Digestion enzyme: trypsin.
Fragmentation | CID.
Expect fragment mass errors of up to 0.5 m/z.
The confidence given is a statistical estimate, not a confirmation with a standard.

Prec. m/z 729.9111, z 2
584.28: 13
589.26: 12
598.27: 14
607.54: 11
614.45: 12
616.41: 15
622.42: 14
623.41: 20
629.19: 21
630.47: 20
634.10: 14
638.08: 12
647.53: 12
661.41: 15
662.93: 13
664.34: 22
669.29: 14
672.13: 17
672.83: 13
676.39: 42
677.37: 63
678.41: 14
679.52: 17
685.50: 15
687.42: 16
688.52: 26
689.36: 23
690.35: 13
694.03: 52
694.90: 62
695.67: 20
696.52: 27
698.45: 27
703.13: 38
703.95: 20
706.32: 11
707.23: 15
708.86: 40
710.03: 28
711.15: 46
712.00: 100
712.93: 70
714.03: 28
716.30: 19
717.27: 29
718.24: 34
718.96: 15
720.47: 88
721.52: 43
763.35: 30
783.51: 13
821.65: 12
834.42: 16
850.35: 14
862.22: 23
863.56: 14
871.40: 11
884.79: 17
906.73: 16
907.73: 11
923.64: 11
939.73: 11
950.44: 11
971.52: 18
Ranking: {"LLQELVSSAVQSGK": "probable, 90%"}
Modified residues: none; Chemical formula: C63H111N17O22; Calculated monoisotopic mass: 1457.8090 Da; Matched intensity: 8%; Bonds covered: 3 of 13; Measured neutral mass: 1457.808 Da; Order not shown by the fragments: L1-V6, A9-K14
Annotated peaks: {"y6": 589.26, "y7": 676.39, "b6": 696.52, "y8": 763.35, "b7": 783.51}